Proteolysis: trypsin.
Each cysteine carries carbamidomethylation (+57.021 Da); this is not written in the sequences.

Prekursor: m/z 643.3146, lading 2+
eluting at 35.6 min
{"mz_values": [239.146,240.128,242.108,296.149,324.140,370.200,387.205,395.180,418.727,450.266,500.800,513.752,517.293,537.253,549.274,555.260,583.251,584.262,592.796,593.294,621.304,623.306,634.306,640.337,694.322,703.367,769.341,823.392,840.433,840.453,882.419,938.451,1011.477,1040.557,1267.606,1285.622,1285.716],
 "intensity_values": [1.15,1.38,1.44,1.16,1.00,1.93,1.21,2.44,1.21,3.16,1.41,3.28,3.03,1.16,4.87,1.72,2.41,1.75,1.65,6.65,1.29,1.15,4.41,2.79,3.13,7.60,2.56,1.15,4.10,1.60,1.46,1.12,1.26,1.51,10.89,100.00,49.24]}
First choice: none found
Observed mass: 1284.615 Da